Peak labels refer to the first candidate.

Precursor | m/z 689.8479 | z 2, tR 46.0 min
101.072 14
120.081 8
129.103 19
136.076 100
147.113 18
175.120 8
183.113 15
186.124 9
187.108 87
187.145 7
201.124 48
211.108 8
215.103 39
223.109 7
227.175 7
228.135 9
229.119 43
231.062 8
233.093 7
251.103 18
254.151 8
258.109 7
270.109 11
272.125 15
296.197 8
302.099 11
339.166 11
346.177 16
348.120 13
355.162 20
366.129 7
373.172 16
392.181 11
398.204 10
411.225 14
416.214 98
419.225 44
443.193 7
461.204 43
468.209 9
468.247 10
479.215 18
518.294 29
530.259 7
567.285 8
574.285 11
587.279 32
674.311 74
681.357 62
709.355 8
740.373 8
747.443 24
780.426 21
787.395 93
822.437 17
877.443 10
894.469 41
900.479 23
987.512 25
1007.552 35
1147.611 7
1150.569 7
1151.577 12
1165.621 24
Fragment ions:
m/z 147.113: y(1) +K
m/z 416.214: y(4) +PGD
m/z 530.259: y(5) +N
m/z 587.279: y(6) +G
m/z 674.311: y(7) +S
m/z 787.395: y(8) +I
m/z 900.479: y(9) +I
m/z 987.512: y(10) +S
m/z 1150.569: y(11) +Y
m/z 229.119: b(2) +LD
m/z 392.181: b(3) +Y
m/z 479.215: b(4) +S
m/z 129.103: y(1)-18
m/z 398.204: y(4)-18
m/z 211.108: b(2)-18
m/z 461.204: b(4)-18
m/z 574.285: b(5)-18
m/z 201.124: a(2)
m/z 223.109: internal-YS-28
m/z 227.175: internal-II
m/z 233.093: internal-YS-18
m/z 251.103: internal-YS
m/z 270.109: internal-PGD
m/z 348.120: internal-DYS-18
m/z 366.129: internal-DYS
m/z 136.076: Y immonium
Top candidate: LDYSIISGNPGDK, 99%
PTMs: none | Calculated mass: 1377.6776 Da | Precursor mass error: +2.6 ppm | Matched intensity: 52% | Bond coverage: 9 of 12 | Stretches of unproven order: L1-D2, P10-D12

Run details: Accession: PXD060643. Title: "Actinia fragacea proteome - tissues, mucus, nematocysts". Sample: Actinia fragacea. Proteins were digested with trypsin. Instrument used: Q Exactive HF. Fragmentation used: HCD.